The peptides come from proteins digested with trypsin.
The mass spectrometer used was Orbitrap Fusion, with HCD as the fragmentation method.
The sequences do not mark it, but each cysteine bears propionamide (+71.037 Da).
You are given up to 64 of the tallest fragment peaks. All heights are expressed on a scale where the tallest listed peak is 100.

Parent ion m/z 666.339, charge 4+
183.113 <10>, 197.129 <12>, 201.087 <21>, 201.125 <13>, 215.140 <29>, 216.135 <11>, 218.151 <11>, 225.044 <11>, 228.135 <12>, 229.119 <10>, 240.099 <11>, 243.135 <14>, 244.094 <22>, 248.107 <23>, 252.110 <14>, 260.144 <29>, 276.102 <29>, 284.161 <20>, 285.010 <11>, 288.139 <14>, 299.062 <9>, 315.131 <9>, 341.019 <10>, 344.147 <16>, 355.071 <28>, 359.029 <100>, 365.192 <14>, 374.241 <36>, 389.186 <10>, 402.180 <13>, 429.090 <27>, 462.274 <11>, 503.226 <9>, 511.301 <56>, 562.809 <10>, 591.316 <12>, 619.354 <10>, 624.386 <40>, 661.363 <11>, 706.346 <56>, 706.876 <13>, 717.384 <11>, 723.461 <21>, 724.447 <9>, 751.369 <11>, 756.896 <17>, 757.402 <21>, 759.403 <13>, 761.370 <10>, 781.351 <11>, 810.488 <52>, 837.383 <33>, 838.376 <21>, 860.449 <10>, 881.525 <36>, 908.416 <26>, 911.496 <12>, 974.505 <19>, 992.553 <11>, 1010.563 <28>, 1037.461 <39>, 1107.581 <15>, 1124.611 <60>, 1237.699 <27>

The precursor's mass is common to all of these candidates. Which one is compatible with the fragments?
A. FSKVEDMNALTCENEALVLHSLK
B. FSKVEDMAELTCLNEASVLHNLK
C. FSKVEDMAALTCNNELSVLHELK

B, peptide FSKVEDMAELTCLNEASVLHNLK.

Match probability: 0.99
Peaks accounted for:
197.129 int(LT-H2O)
201.087 int(AE)
201.125 int(VE-CO)
215.140 int(LT)
216.135 int(SK)
228.135 int(LN)
229.119 int(VE)
243.135 int(EL)
244.094 int(NE)
248.107 int(TC-CO)
252.110 int(HN)
260.144 int(CL-CO)
276.102 int(TC)
288.139 int(CL)
315.131 int(NEA)
344.147 int(VED)
365.192 int(LHN)
374.241 y3+
389.186 int(LTC)
402.180 int(CLN)
462.274 b4+
511.301 y4+
562.809 y10++
591.316 b5+
619.354 y11++
624.386 y5+
706.346 b6+
723.461 y6+
756.896 y13++
757.402 y13++ 13C
810.488 y7+
837.383 b7+
881.525 y8+
908.416 b8+
992.553 y9-H2O+
1010.563 y9+
1037.461 b9+
1107.581 y10-NH3+
1124.611 y10+
1237.699 y11+